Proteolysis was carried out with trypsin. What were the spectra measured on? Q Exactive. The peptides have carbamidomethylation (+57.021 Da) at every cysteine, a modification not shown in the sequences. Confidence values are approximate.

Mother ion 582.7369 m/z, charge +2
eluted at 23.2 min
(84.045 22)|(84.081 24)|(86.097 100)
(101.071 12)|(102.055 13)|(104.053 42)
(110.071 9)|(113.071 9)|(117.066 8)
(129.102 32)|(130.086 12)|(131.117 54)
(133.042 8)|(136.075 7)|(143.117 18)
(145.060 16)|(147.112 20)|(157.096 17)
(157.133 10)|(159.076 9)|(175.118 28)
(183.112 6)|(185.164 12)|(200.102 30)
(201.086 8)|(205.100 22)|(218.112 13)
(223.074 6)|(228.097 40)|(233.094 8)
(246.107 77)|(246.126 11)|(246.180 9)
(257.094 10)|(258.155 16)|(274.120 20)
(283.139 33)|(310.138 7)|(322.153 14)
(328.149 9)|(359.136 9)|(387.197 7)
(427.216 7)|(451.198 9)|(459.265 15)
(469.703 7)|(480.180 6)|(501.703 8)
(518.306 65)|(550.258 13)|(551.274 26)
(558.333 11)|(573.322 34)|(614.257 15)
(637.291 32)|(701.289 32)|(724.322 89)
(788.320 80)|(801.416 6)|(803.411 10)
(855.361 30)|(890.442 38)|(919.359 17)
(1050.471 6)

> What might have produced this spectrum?
1) SGTMSSYEM(+15.99)R | 0.99

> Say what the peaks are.
84.045 -> Imm-E-H2O, 102.055 -> Imm-E, 104.053 -> Imm-M, 117.066 -> a2, 136.075 -> Imm-Y, 145.060 -> b2, 175.118 -> y1, 218.112 -> a3, 228.097 -> b3-H2O, 246.107 -> b3, 258.155 -> y2-CH4SO, 322.153 -> y2, 359.136 -> b4-H2O, 387.197 -> y3-CH4SO, 451.198 -> y3, 501.703 -> y8-H2O 2+, 550.258 -> y4-CH4SO, 614.257 -> y4, 637.291 -> y5-CH4SO, 701.289 -> y5, 724.322 -> y6-CH4SO, 788.320 -> y6, 855.361 -> y7-CH4SO, 919.359 -> y7
Further peaks fit a co-eluting peptide: LCSTEPTEVK, charge 2, m/z 582.28; its peaks: 147.112 -> y1, 246.180 -> y2, 274.120 -> b2, 573.322 -> y5, 803.411 -> y7, 890.442 -> y8, 1050.471 -> y9